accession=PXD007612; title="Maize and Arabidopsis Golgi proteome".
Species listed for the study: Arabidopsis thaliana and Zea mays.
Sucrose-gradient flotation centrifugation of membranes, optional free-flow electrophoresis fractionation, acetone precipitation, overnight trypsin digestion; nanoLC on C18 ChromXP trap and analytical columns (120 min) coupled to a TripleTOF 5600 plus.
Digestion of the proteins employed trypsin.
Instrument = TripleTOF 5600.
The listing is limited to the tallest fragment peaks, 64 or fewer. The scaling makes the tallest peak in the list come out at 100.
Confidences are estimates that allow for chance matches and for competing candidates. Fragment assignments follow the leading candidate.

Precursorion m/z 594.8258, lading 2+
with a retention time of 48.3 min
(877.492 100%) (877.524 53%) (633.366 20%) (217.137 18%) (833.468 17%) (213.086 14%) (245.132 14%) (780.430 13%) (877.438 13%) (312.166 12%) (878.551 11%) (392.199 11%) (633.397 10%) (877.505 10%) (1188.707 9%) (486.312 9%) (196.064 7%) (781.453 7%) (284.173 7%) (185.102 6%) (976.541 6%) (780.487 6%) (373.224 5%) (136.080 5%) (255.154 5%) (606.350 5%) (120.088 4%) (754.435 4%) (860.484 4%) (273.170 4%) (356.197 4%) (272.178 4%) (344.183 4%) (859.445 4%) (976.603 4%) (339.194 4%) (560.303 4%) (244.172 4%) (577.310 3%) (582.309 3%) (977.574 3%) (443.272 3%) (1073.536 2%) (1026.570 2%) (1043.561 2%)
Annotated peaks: 272.178 (y2+ +PR) | 373.224 (y3+ +T) | 486.312 (y4+ +L) | 633.366 (y5+ +F) | 780.430 (y6+ +F) | 877.492 (y7+ +P) | 976.541 (y8+ +V) | 213.086 (b2+ +DP) | 312.166 (b3+ +V) | 255.154 (y2-NH3+) | 356.197 (y3-NH3+) | 860.484 (y7-NH3+) | 217.137 (internal PF-CO) | 245.132 (internal PF) | 392.199 (internal PFF)
Suggested sequence: DPVPFFLTPR
ID confidence: 99%